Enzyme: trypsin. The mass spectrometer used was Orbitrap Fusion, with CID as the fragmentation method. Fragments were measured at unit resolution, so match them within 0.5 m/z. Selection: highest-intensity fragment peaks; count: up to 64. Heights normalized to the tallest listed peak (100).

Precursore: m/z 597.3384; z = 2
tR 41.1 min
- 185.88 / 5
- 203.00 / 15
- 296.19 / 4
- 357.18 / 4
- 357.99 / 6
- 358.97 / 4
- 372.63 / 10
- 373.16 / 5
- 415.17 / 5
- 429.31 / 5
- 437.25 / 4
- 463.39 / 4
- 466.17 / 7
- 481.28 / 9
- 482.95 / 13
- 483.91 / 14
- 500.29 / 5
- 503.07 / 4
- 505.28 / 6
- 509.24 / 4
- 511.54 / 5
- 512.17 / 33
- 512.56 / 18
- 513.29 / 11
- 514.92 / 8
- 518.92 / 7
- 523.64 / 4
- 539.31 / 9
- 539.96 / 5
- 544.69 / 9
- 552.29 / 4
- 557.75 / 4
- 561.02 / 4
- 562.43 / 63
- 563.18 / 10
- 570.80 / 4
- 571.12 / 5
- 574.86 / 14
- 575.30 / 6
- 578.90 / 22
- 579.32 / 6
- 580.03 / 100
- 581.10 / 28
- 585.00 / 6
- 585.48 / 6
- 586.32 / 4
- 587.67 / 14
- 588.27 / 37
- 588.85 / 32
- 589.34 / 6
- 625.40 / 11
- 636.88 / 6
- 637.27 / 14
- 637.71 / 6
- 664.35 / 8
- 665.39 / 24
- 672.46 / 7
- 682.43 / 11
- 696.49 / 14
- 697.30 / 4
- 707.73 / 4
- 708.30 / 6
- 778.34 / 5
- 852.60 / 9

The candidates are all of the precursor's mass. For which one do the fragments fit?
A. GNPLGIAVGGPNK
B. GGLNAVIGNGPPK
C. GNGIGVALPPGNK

C, that is, GNGIGVALPPGNK.

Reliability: 99%
Explained peaks: 481.28: b6-NH3, 512.17: y11++ or y5, 552.29: b7-NH3, 588.27: prec-H2O++, 625.40: y6, 664.35: b8-H2O, 665.39: b8-NH3, 682.43: b8, 696.49: y7, 697.30: y7 iso1, 852.60: y9